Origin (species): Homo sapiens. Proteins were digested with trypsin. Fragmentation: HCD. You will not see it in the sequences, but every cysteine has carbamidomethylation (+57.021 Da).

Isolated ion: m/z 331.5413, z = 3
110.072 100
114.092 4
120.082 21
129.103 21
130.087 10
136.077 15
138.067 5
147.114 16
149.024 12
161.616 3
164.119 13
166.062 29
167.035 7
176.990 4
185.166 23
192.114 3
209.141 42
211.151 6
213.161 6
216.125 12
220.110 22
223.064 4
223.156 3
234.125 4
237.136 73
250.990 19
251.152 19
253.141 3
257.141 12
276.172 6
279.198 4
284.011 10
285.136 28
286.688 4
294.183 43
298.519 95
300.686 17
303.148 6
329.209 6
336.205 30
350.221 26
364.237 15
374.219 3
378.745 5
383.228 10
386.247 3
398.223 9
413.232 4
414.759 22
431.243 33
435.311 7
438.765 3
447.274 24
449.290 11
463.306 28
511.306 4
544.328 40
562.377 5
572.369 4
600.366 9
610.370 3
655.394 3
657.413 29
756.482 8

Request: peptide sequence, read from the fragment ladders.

The uncharged mass of the precursor at m/z 331.5413 (3+) is 991.602 Da.

y ladder as read from the C-terminus, with water plus a proton (19.018) as the base:
y1 147.114: +128.096 = K
y2 294.183: +147.069 = F
y3 431.243: +137.060 = H
y4 544.328: +113.085 = L/I
y5 657.413: +113.085 = L/I
y6 756.482: +99.069 = V
The last y ion falls 236.13 short of MH+, which corresponds to tentatively H + V, order unknown

b-ion ladder, read starting at the N-terminus, from a single proton (1.007):
b2 237.136: +236.129 = tentatively H + V, order unknown
b3 336.205: +99.069 = V
b4 449.290: +113.085 = L/I
b5 562.377: +113.087 = L/I
Last b ion to whole peptide (MH+, less water): 412.22 = a gap of unknown composition

So far the sequence reads (236.129 Da)VLLHFK, with masses in place of the unread parts. Leu and Ile weigh the same, so both are written L.

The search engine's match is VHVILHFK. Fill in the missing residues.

The gap of 236.129 is VH, calculated 236.127.
Calculated mass 991.597 Da; observed 991.602 Da.

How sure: 0.99
Labelled peaks: 110.072 -> imm(H), 120.082 -> imm(F), 129.103 -> y1-H2O, 130.087 -> y1-NH3, 147.114 -> y1, 185.166 -> int. VI-CO, 209.141 -> a2, 213.161 -> int. VI, 216.125 -> y3++, 223.156 -> int. LH-CO, 237.136 -> b2, 251.152 -> int. LH, 257.141 -> int. HF-CO, 276.172 -> y2-H2O, 285.136 -> int. HF, 294.183 -> y2, 298.519 -> y7+++, 329.209 -> y5++, 336.205 -> b3, 350.221 -> b6++, 364.237 -> int. ILH, 378.745 -> y6++, 398.223 -> int. LHF, 413.232 -> y3-H2O, 431.243 -> y3, 438.765 -> y7-NH3++, 447.274 -> y7++, 449.290 -> b4, 463.306 -> int. HVIL, 511.306 -> int. ILHF, 544.328 -> y4, 562.377 -> b5, 657.413 -> y5, 756.482 -> y6